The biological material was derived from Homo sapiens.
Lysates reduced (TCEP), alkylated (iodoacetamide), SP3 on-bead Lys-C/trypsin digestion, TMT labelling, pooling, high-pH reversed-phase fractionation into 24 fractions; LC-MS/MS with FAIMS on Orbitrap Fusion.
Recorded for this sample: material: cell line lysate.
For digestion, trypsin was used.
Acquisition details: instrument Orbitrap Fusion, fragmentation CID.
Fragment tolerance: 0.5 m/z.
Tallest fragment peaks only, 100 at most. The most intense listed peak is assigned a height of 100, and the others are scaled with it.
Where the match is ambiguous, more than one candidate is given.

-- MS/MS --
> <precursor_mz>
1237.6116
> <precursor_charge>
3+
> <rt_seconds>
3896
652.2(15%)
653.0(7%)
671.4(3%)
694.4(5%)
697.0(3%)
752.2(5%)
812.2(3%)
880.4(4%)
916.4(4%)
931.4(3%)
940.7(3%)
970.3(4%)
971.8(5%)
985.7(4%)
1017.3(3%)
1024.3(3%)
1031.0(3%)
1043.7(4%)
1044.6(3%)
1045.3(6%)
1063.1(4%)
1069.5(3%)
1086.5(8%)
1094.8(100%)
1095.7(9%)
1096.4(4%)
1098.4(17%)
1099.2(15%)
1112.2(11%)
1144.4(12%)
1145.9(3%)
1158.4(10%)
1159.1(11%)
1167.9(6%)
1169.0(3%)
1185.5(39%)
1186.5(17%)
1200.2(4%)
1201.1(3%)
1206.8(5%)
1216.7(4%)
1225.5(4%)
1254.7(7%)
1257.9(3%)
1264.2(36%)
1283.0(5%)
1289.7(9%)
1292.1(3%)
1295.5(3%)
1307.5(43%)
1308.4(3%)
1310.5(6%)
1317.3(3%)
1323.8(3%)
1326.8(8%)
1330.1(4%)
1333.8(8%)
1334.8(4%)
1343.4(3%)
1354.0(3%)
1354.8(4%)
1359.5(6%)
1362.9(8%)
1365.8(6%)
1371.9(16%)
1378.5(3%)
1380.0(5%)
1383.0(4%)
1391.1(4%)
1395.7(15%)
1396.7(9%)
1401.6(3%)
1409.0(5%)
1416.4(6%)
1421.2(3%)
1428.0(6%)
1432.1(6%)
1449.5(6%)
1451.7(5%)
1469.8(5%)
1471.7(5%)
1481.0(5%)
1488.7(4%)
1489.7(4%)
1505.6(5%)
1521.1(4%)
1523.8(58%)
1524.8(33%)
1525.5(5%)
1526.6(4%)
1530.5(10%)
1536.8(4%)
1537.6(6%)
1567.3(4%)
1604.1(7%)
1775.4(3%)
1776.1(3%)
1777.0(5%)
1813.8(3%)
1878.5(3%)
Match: [+229.1629]-GYEDYLQSPLQPLM[+15.9949]DNLESQTYEVFEK[+229.1629]
Confidence in the match: 0.99
Elemental formula: C161[13C]8H254N34[15N]2O55S; Calculated monoisotopic mass: 3709.8115 Da; Mass error: +0.4 ppm; Cleavages seen: 11 of 26; Protein match: Protein arginine N-methyltransferase 5 (PRMT5, O14744); Location: 303-329; Organism: Homo sapiens; Order taken from the database: G1-D4, Y5-L6, P9-L10, P12-L17, S19-Q20, T21-Y22, E23-V24, F25-K27
Explained peaks: 652.2 is y3, 880.4 is y5, 1144.4 is y7, 1359.5 is y9, 1488.7 is y10, 1094.8 is y16^2+, 1158.4 is y17^2+, 1307.5 is y20^2+, 694.4 is b4, 970.3 is b6, 1098.4 is b7, 1185.5 is b8, 1395.7 is b10, 1523.8 is b11, 1112.2 is b17^2+, 1530.5 is b24^2+, 1099.2 is b7 isotope, 1186.5 is b8 isotope, 1396.7 is b10 isotope, 1489.7 is y10 isotope, 1524.8 is b11 isotope